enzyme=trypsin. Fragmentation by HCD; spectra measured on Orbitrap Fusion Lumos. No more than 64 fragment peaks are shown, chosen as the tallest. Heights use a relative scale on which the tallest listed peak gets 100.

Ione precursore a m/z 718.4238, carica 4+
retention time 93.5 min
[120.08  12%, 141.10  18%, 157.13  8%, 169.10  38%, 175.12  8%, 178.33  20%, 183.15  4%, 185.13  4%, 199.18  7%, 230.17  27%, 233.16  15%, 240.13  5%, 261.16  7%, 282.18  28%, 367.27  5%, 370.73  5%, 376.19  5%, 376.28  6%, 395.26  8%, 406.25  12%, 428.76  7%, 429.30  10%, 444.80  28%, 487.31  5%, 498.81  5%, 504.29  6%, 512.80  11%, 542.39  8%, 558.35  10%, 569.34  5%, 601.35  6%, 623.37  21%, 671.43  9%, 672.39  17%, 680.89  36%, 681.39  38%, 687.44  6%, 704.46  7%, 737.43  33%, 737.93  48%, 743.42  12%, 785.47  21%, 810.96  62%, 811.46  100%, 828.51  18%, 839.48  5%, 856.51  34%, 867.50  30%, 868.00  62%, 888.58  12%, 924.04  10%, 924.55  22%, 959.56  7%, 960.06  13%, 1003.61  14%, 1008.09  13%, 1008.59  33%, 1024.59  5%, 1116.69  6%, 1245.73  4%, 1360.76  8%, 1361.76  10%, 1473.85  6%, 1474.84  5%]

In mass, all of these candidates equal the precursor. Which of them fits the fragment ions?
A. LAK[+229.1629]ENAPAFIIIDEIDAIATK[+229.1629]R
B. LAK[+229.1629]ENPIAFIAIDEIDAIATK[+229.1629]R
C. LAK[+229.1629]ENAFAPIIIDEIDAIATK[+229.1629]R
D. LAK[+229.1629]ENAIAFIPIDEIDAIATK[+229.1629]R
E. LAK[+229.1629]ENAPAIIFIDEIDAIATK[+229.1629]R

E.

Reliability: 99%
Assigned peaks: imm F = 120.08, AP-CO internal = 141.10, a2+ = 157.13, AP internal = 169.10, y1+ = 175.12, b2+ = 185.13, tag ion = 230.17, IF-CO internal = 233.16, APA internal = 240.13, IF internal = 261.16, PAI internal = 282.18, FID internal = 376.19, PAII internal = 395.26, b6++ = 428.76, AK[+229.1629] internal = 429.30, y6++ = 444.80, K[+229.1629]E internal = 487.31, b8-NH3++ = 504.29, b8++ = 512.80, b3+ = 542.39, AK[+229.1629]E internal = 558.35, b9++ = 569.34, K[+229.1629]EN internal = 601.35, y9++ = 623.37, b4+ = 671.43, y16+++ = 672.39, y10++ = 680.89, y10++ 13C = 681.39, y4-NH3+ = 687.44, y4+ = 704.46, y11++ = 737.43, y11++ 13C = 737.93, b5+ = 785.47, y12++ = 810.96, y12++ 13C = 811.46, a6+ = 828.51, b6-NH3+ = 839.48, b6+ = 856.51, y13++ = 867.50, y13++ 13C = 868.00, y6+ = 888.58, y14++ = 924.04, y15++ = 959.56, y15++ 13C = 960.06, y7+ = 1003.61, y16++ = 1008.09, b8+ = 1024.59, y8+ = 1116.69, y9+ = 1245.73, y10+ = 1360.76, y10+ 13C = 1361.76, y11+ = 1473.85